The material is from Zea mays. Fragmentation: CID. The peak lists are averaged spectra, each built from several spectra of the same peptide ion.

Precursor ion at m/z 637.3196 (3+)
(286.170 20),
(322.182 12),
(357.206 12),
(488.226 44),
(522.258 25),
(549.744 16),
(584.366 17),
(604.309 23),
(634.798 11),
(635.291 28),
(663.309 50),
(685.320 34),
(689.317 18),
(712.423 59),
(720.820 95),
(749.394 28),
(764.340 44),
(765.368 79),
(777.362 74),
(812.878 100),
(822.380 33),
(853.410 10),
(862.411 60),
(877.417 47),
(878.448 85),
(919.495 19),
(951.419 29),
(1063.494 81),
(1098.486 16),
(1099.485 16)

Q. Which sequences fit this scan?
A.
- SVVAIDGGLFEHYAEFR 0.99

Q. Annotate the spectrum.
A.
y2: 322.182
y4: 522.258
y5: 685.320
y6: 822.380
y7: 951.419
y8: 1098.486
y8(2+): 549.744
y10(2+): 634.798
y11(2+): 663.309
y12(2+): 720.820
y13(2+): 777.362
y14(2+): 812.878
y15(2+): 862.411
b3: 286.170
b4: 357.206
y15-H2O(2+): 853.410
b12-H2O(2+): 604.309
y8 iso1: 1099.485

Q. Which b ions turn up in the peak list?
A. b3 and b4.

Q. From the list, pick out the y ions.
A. y2, y4, y5, y6, y7, y8, y10, y11, y12, y13, y14 and y15.

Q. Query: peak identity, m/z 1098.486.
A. Ion: y8. m/z: 1098.486. Corresponds to the last 8 residues (FEHYAEFR), charge 1+.